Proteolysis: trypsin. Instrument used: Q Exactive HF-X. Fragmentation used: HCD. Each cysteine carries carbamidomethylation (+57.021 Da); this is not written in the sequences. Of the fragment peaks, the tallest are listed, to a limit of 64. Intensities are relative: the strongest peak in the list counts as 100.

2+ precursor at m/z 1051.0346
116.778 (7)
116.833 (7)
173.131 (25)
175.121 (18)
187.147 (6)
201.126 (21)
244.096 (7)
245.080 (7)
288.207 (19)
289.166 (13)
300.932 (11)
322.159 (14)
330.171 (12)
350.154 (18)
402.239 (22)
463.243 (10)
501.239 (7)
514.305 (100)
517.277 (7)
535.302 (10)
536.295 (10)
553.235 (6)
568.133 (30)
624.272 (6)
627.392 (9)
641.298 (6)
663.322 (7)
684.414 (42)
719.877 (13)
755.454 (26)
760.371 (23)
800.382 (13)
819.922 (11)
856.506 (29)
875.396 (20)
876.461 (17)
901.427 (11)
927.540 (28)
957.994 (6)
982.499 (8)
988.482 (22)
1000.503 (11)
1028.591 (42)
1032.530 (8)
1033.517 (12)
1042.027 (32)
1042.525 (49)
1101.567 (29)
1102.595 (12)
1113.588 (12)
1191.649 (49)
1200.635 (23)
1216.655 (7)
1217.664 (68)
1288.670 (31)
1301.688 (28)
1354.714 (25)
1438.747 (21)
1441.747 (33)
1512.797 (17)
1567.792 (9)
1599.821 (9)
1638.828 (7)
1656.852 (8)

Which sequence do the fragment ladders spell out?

The precursor is at m/z 1051.0346, its charge is 2+, and its neutral mass is 2100.055 Da.

The y series is read from the C-terminus and starts from water plus a proton (19.018):
y1 175.121: +156.103 = R
y2 289.166: +114.045 = N
y4 517.277: +228.111 = a gap (could be D + L/I, or E + V, or M + P, in either order)
y6 760.371: +243.094 = a gap (could be D + Q, or E + N, or G + W, in either order)
y7 875.396: +115.025 = D
y8 988.482: +113.086 = L/I
y9 1101.567: +113.085 = L/I
y10 1200.635: +99.068 = V
y11 1301.688: +101.053 = T
y12 1438.747: +137.059 = H
y13 1567.792: +129.045 = E
y14 1638.828: +71.036 = A
From the final y ion to the whole peptide (MH+): 462.23 = a gap, not read here

b ladder from the N-terminus, baseline proton = 1.007:
b2 350.154: +349.147 = a gap (could be W + Y, in either order)
b3 463.243: +113.089 = L/I
b5 663.322: +200.079 = a gap (could be A + E, in either order)
b6 800.382: +137.060 = H
b7 901.427: +101.045 = T
b8 1000.503: +99.076 = V
b9 1113.588: +113.085 = L/I

What the steps support is [gap 349.147]LAEHTVLLD[gap 243.094][gap 228.111]NR; they leave the rest open. L = Leu or Ile.

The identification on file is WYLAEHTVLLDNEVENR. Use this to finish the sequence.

The gap of 349.147 is WY, calculated 349.143.
The gap of 243.094 is NE, calculated 243.086.
The gap of 228.111 is VE, calculated 228.111.
Total: 2100.028 Da calculated, 2100.055 Da from the precursor.

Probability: 0.99
Peak identities:
- y1, 175.12
- y2, 289.17
- a2, 322.16
- b2, 350.15
- b3, 463.24
- y4, 517.28
- b5, 663.32
- y12++, 719.88
- y6, 760.37
- b6, 800.38
- y14++, 819.92
- y7, 875.40
- y15++, 876.46
- b7, 901.43
- y16++, 957.99
- b8-H2O, 982.50
- y8, 988.48
- b8, 1000.50
- parent-H2O++, 1042.03
- parent-NH3++, 1042.53
- y9, 1101.57
- b9, 1113.59
- y10, 1200.64
- y11, 1301.69
- y12, 1438.75
- y13, 1567.79
- y14, 1638.83